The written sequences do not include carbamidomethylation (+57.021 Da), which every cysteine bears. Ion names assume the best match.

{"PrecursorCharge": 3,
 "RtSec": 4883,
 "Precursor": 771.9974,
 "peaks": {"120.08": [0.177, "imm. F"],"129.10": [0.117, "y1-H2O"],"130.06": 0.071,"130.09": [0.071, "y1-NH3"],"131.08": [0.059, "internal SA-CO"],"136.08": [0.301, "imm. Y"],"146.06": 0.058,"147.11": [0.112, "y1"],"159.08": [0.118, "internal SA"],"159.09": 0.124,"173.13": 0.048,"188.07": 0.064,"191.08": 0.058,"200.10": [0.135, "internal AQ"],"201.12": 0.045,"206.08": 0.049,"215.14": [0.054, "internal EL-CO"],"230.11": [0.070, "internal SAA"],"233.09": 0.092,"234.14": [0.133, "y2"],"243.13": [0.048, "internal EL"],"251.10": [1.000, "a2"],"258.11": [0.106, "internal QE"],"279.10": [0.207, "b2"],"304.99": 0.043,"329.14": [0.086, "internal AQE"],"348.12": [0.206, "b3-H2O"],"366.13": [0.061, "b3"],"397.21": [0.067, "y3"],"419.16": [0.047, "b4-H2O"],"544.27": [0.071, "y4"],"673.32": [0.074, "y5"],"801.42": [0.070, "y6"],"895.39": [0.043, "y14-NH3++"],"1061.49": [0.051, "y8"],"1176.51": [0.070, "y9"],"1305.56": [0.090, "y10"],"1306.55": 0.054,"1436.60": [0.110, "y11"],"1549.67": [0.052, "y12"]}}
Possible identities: {"DYSAAQELMEDEMKEFYSK": 0.99}
Chemical formula: C100H148N22O37S2
Mass error: -4.9 ppm
Backbone bonds with an ion: 13 of 18
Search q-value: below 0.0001
Protein's organism: Mus musculus
Observed mass: 2312.970 Da
Residues the ladder does not order: D1-Y2, A4-E7, E12-M13

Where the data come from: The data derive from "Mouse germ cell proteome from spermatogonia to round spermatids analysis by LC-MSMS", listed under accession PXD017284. Biological source: Mus musculus. Sample details: material: male germ cells; fraction: fraction 1. enzyme=trypsin. Data were collected with HCD fragmentation on Q Exactive HF.